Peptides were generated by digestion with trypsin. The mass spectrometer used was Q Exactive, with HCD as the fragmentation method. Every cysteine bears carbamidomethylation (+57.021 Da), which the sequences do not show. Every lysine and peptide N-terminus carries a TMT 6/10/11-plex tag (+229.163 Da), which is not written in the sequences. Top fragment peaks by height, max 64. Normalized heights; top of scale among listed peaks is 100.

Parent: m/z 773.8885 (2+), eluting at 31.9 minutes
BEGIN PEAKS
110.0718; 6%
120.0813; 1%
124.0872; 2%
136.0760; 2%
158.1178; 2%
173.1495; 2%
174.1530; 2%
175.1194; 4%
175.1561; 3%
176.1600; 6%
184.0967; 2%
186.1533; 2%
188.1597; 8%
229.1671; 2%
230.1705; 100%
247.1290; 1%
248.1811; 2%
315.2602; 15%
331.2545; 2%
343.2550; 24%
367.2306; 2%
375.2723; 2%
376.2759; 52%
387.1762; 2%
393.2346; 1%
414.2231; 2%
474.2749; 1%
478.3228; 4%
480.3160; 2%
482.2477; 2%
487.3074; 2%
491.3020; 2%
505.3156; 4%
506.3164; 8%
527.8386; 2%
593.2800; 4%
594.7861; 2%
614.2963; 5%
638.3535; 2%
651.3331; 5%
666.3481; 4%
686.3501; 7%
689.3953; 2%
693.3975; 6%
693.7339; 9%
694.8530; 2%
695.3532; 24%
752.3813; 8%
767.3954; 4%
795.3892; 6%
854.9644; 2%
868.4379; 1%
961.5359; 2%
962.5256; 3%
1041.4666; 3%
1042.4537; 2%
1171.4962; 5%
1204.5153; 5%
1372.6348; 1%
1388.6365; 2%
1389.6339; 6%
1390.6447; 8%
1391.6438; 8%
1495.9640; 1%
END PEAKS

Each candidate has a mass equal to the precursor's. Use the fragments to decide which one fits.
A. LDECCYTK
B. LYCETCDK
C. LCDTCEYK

B (LYCETCDK).

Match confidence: very strong
Matched peaks: Imm-Y 136.08; whole tag 230.17; a(1) 315.26; b(1) 343.26; y(1) 376.28; y(2)-17 474.27; a(2) 478.32; y(2) 491.30; b(2) 506.32; a(3) 638.35; y(3) 651.33; b(3) 666.35; y(4) 752.38; a(4) 767.40; b(4) 795.39; b(7) 1171.50; y(7) 1204.52